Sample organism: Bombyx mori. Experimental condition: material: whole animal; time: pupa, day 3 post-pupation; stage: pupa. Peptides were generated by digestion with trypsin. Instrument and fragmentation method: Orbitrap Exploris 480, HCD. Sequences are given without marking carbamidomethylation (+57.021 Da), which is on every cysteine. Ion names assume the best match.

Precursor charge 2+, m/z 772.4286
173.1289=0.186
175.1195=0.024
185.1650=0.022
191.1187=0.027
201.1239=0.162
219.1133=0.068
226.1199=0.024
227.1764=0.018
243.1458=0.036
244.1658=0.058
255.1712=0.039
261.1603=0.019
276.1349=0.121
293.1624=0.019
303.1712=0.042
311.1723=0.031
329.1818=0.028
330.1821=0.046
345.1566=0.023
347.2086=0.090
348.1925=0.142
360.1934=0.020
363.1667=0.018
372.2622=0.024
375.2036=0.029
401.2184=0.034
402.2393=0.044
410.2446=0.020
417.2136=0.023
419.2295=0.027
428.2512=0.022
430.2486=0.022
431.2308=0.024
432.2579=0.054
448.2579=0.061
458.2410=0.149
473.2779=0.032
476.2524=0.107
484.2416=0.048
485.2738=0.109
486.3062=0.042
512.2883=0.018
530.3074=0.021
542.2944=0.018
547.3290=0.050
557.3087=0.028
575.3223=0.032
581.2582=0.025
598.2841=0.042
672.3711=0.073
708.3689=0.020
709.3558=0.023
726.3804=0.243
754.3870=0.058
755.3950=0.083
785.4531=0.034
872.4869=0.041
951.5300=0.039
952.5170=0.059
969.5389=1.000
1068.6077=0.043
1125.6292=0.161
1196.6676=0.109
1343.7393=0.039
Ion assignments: 244.17: y2 | 372.26: y3 | 486.31: y4 | 785.45: y7 | 969.54: y9 | 485.27: y9(2+) | 1068.61: y10 | 1125.63: y11 | 1196.67: y12 | 1343.74: y13 | 201.12: b2 | 348.19: b3 | 419.23: b4 | 476.25: b5 | 575.32: b6 | 672.37: b7 | 872.49: b9 | 951.53: y9-H2O | 952.52: y9-NH3 | 330.18: b3-H2O | 401.22: b4-H2O | 458.24: b5-H2O | 557.31: b6-H2O | 173.13: a2 | 448.26: a5 | 547.33: a6 | 191.12: int FA-CO | 219.11: int FA | 243.15: int NK | 261.16: int LF | 276.13: int FAG | 375.20: int FAGV | 484.24: int PSLGE | 598.28: int PSLGEN
First choice: SLFAGVPSLGENKPK
Confidence: secure, 99%
Chemical formula: C70H114N18O21; Monoisotopic mass: 1542.8406 Da; Error: +1.3 ppm; Intensity explained: 74%; From protein: Surfeit 4-like protein (Q2F649); Protein positions: 141-155; Species: Bombyx mori